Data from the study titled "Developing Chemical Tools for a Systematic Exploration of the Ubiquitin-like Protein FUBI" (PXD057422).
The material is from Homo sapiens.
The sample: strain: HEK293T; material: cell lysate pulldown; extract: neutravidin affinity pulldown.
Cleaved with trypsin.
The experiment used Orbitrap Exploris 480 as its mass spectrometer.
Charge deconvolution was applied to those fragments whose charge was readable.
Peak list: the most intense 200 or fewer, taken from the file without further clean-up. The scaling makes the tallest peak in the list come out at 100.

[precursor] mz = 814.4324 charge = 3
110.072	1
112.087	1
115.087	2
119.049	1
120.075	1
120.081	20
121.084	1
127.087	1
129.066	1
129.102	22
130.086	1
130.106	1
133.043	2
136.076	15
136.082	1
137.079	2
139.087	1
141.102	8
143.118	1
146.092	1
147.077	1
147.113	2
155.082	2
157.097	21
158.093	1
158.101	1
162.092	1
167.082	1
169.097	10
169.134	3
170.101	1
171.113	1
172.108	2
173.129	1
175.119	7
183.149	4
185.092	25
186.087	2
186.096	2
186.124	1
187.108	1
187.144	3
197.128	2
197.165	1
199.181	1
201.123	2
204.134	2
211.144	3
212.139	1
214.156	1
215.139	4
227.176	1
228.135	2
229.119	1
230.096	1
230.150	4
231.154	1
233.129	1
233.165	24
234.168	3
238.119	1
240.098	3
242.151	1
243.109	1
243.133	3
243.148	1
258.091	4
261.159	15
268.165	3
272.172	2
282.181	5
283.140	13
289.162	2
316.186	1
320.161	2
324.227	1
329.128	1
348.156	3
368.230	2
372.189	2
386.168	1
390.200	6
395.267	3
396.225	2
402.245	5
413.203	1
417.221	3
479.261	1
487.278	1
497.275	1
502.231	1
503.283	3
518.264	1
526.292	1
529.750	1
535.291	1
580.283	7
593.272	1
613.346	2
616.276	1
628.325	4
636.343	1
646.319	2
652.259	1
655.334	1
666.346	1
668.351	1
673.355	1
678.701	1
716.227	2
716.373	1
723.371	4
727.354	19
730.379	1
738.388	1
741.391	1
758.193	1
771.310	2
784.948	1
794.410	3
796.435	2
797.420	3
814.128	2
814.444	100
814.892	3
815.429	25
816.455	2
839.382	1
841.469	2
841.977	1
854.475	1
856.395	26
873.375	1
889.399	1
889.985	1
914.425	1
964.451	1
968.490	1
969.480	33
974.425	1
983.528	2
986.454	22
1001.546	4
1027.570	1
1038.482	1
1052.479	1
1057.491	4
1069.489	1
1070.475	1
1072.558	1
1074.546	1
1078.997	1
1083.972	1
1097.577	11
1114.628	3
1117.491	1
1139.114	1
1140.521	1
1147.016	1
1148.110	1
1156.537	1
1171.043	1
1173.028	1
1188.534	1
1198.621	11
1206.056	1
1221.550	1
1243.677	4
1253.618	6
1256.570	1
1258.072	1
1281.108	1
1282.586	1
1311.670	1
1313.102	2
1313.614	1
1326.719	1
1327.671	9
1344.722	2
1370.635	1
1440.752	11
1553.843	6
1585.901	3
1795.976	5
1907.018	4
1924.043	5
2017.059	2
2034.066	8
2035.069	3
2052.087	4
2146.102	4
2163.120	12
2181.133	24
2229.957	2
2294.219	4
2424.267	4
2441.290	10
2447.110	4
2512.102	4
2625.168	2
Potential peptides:
- FLEQQNKLLETKLQ[Deamidated]FYQNR: secure
Calculated monoisotopic mass: 2440.2751 Da
Precursor mass error: +0.1 ppm
Bond coverage: 18 of 18
Neutral mass: 2440.275 Da
Assigned peaks: imm(R-NH3) at 112.087 | imm(F) at 120.081 | imm(F) isotope at 121.084 | imm(Y) at 136.076 | imm(Y) isotope at 137.079 | y1-NH3 at 158.093 | y1 at 175.119 | int. LL-CO at 199.181 | int. TK-H2O at 212.139 | int. LE-CO at 215.139 | int. LL at 227.176 | int. TK at 230.150 | int. TK isotope at 231.154 | a2 at 233.165 | a2 isotope at 234.168 | int. QN at 243.109 | int. LE at 243.133 | b2-H2O at 243.148 | b2 at 261.159 | y2 at 289.162 | b3-H2O at 372.189 | int. EQQ at 386.168 | b3 at 390.200 | y3 at 417.221 | b4 at 518.264 | y4 at 580.283 | b5 at 646.319 | y10-H2O++ at 655.334 | y5 at 727.354 | b13-NH3++ at 784.948 | y6-NH3 at 839.382 | y13++ at 841.469 | y13++ isotope at 841.977 | y6 at 856.395 | y14-NH3++ at 889.985 | y7 at 969.480 | b8-H2O at 983.528 | b8 at 1001.546 | y8 at 1097.577 | b9 at 1114.628 | y18-NH3++ at 1139.114 | y9 at 1198.621 | b10 at 1243.677 | b11-H2O at 1326.719 | y10 at 1327.671 | b11 at 1344.722 | y11 at 1440.752 | y12 at 1553.843 | b13 at 1585.901 | y14 at 1795.976 | y15-NH3 at 1907.018 | y15 at 1924.043 | y16-H2O at 2034.066 | y16-H2O isotope at 2035.069 | y16 at 2052.087 | y17-H2O at 2163.120 | y17 at 2181.133 | y18 at 2294.219 | precursor at 2441.290